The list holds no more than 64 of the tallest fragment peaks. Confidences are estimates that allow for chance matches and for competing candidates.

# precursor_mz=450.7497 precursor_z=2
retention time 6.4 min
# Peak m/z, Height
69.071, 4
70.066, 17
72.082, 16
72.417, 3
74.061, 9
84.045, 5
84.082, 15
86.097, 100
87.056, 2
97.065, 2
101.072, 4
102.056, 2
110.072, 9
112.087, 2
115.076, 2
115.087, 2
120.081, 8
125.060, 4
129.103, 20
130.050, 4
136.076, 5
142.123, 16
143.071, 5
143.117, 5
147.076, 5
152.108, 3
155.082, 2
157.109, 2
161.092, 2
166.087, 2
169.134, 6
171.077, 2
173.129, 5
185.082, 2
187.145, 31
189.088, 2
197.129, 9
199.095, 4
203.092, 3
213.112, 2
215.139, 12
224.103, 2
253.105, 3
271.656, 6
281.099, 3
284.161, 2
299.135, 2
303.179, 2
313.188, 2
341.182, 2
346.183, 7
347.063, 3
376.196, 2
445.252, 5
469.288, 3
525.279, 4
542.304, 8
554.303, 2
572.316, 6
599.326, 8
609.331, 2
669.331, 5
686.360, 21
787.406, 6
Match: ITSGPVGRN [confident, 99%]
Formula: C37H65N13O13
Calculated mass: 899.4825 Da
Precursor mass error: +2.6 ppm
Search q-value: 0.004
Protein: Putative Vitamin B12 transporter BtuB (NITMOv2_1830, A0A0K2GBC1)
Residues: 312-320
Protein's organism: Nitrospira moscoviensis
Measured neutral mass: 899.485 Da
Specificity: one end was not made by the enzyme
Interpreted peaks: 86.097 Imm-L/I, 187.145 a2, 686.360 y7, 70.066 Imm-P, 72.082 Imm-V, 215.139 b2, 197.129 b2-H2O, 74.061 Imm-T, 542.304 y5, 599.326 y6, 346.183 y3, 271.656 y5++, 787.406 y8, 669.331 y7-NH3, 445.252 y4, 525.279 y5-NH3, 87.056 Imm-N, 189.088 int TS, 161.092 int TS-CO, 171.077 int TS-H2O, 284.161 b3-H2O, 155.082 int GP, 341.182 b4-H2O, 112.087 Imm-R-NH3

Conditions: The sample was sourced from Nitrospira moscoviensis. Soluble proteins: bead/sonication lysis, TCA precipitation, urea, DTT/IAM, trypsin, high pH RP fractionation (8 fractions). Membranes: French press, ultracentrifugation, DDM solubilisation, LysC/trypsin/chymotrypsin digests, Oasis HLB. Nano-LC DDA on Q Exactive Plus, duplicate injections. Recorded for this sample: strain: M-1; genome: NZ_CP011801.1; material: cells; medium: NOB mineral salts medium with nitrite; setting: membrane bioreactor, steady state; extract: membrane protein fraction (DDM solubilised). The protein sample was treated with chymotrypsin for digestion.